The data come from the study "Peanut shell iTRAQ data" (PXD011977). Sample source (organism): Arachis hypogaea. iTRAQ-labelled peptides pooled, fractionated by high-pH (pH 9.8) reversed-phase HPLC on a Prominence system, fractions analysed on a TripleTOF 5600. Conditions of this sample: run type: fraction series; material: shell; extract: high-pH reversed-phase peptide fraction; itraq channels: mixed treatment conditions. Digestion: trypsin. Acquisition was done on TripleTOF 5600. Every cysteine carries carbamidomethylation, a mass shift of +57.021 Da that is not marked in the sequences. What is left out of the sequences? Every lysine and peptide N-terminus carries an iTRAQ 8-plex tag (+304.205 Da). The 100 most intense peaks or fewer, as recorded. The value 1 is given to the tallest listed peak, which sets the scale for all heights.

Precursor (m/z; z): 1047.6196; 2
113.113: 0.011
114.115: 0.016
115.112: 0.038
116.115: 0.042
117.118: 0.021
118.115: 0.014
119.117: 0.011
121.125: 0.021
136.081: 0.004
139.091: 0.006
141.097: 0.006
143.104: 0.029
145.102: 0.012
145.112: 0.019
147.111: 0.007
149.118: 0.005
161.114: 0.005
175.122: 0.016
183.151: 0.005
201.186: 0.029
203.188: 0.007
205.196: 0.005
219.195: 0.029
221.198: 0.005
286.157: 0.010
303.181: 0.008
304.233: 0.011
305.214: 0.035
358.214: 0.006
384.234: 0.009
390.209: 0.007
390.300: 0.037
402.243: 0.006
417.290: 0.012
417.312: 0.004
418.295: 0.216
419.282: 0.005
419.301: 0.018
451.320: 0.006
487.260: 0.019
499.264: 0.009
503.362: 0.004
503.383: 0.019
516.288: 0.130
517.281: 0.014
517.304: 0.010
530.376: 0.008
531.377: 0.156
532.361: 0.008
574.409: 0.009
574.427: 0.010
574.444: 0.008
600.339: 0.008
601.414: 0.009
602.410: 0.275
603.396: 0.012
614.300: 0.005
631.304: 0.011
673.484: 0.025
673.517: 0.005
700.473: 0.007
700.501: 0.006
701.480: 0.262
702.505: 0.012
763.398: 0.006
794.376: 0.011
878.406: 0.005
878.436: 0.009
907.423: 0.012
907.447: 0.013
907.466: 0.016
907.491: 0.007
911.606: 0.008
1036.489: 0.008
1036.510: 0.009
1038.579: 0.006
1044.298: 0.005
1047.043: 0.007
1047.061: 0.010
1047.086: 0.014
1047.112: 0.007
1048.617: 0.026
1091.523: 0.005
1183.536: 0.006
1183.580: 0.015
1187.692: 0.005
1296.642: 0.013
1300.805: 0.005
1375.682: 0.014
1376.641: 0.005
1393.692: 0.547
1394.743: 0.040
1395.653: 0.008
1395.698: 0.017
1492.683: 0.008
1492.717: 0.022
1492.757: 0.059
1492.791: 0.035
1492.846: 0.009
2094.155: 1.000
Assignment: LLAVPLFELYDNVQR [0.99]
Modifications: only the fixed ones
Elemental formula: C91[13C]7H156N23[15N]O26
Theoretical neutral mass: 2093.1828 Da
Error: +20.0 ppm
Matched intensity: 55%
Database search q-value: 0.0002
Protein's organism: Arachis hypogaea
Order taken from the database: none
Peaks accounted for:
y1 +R 175.122
y2 +Q 303.181
y3 +V 402.243
y4 +N 516.288
y5 +D 631.304
y6 +Y 794.376
y7 +L 907.466
y8 +E 1036.510
y9 +F 1183.580
y10 +L 1296.642
y11 +P 1393.692
y12 +V 1492.791
b1 +L 418.295
b2 +L 531.377
b3 +A 602.410
b4 +V 701.480
b6 +PL 911.606
b9 +FEL 1300.805
y3-H2O 384.234
y4-NH3 499.264
y11-H2O 1375.682
a1 390.300
a2 503.383
a3 574.427
a4 673.484
parent-H2O 2+ 1038.579
int PLFEL 600.339
int PLFELY 763.398
whole tag 305.214
reporter ion 113.113
reporter ion 114.115
reporter ion 115.112
reporter ion 116.115
reporter ion 117.118
reporter ion 118.115
reporter ion 119.117
b1 M+1 419.301